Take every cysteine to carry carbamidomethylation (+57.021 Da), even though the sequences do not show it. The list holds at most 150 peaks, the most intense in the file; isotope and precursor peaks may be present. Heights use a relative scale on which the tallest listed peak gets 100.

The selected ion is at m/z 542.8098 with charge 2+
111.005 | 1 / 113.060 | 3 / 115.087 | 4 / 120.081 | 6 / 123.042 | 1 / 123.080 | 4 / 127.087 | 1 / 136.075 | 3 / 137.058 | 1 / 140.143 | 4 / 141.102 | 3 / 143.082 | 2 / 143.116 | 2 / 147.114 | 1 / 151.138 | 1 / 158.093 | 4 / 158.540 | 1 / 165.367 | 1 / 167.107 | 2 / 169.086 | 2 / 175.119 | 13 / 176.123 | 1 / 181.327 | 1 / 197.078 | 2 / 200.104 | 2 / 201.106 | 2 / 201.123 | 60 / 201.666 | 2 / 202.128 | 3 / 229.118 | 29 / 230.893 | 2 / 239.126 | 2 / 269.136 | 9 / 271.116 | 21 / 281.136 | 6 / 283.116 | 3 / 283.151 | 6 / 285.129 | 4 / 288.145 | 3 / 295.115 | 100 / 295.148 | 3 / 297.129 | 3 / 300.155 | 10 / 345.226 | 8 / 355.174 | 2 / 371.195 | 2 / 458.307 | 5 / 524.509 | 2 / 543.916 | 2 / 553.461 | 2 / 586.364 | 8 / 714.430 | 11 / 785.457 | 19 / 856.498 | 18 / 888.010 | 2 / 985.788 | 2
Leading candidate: DLAAQQLGLR, probability 99%
Calculated mass: 1083.6037 Da; Bond coverage: 7 of 9; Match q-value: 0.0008; Species: Synechococcus elongatus; Measured neutral mass: 1083.605 Da
Peak assignments:
- AA-CO internal, 115.087
- AA internal, 143.082
- y1-NH3, 158.093
- y1, 175.119
- y1 isotope, 176.123
- AQ internal, 200.104
- a2, 201.123
- a2 isotope, 202.128
- b2, 229.118
- b3, 300.155
- y3, 345.226
- b4, 371.195
- y4, 458.307
- y5, 586.364
- y6, 714.430
- y7, 785.457
- y8, 856.498

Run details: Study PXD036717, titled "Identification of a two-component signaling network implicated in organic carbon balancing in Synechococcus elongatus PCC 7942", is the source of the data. The origin of the sample is Synechococcus elongatus PCC 7942 = FACHB-805. Sample conditions: strain: PCC 7942; material: cells; genotype: sucrose export strain (CscB-SPS); extract: streptavidin-enriched biotinylated proteins; comparison: ManS-APEX2 bait versus parent strain without fusion. For digestion, trypsin was used. Mass spectrometer used: Q Exactive. Fragment m/z values are singly charged equivalents where a charge could be assigned, and as recorded otherwise.